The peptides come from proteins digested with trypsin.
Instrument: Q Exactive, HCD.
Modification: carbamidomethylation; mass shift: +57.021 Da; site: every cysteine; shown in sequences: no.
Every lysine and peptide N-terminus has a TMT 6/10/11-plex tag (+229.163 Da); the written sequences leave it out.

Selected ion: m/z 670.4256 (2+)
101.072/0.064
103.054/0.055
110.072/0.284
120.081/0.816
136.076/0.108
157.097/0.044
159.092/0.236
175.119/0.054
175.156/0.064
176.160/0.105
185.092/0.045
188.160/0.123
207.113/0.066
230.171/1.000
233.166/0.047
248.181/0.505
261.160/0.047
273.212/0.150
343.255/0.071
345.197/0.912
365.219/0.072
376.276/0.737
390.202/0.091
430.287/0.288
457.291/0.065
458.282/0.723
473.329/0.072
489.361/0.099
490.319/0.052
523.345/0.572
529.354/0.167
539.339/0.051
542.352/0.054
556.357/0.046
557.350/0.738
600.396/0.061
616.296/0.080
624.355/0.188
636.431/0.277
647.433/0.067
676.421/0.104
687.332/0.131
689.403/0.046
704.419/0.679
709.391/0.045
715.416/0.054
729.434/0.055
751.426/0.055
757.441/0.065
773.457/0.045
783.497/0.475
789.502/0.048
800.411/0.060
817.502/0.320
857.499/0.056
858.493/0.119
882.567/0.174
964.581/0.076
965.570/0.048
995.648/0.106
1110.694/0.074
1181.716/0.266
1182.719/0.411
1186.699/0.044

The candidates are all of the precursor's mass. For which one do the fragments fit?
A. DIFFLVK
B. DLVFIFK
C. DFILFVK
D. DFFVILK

The answer is B, DLVFIFK. b and y ions matched in the spectrum: 6 for A, 11 for B, 4 for C and 5 for D.

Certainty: 99%
Marked peaks: {"120.08": "imm F", "230.17": "whole tag", "233.17": "int. FI-CO", "261.16": "int. FI", "345.20": "b1", "376.28": "y1", "430.29": "a2", "458.28": "b2", "523.35": "y2", "529.35": "a3", "539.34": "b3-H2O", "557.35": "b3", "636.43": "y3", "676.42": "a4", "704.42": "b4", "783.50": "y4", "817.50": "b5", "882.57": "y5", "995.65": "y6"}